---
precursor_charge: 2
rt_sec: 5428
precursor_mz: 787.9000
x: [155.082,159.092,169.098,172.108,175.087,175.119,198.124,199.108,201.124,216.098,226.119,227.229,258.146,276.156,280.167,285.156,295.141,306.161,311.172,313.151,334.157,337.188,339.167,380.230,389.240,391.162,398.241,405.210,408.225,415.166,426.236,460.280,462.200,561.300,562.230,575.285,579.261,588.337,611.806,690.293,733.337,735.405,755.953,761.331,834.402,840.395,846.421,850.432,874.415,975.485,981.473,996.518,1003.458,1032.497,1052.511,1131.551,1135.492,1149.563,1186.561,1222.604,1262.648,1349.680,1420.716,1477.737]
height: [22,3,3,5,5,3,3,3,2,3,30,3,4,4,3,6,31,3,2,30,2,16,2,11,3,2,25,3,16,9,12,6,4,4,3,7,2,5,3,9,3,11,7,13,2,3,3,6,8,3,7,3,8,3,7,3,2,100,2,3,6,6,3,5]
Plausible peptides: {"PGASLPAMDFQALEK": "almost certain, 99%"}
Modifications: none; Elemental formula: C70H111N17O22S; Theoretical neutral mass: 1573.7810 Da; Precursor error: +2.8 ppm; Matched intensity: 75%; Taxon: Danio rerio; Measured neutral mass: 1573.785 Da; Residues the ladder does not order: E14-K15
What each peak is: 155.082 b2; 169.098 internal-PA; 198.124 a3; 201.124 internal-SL; 216.098 internal-GAS; 226.119 b3; 258.146 y2-H2O; 276.156 y2; 285.156 a4; 295.141 b4-H2O; 313.151 b4; 389.240 y3; 391.162 internal-DFQ; 398.241 a5; 408.225 b5-H2O; 415.166 internal-PAMD; 426.236 b5; 460.280 y4; 462.200 internal-DFQA; 562.230 internal-PAMDF; 575.285 y10^2; 588.337 y5; 690.293 internal-PAMDFQ; 735.405 y6; 840.395 b9; 850.432 y7; 981.473 y8; 1052.511 y9; 1131.551 y10-H2O; 1149.563 y10; 1186.561 b12; 1262.648 y11; 1349.680 y12; 1420.716 y13; 1477.737 y14

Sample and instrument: Organism: Danio rerio. Proteolysis was carried out with trypsin. Frag. method: HCD.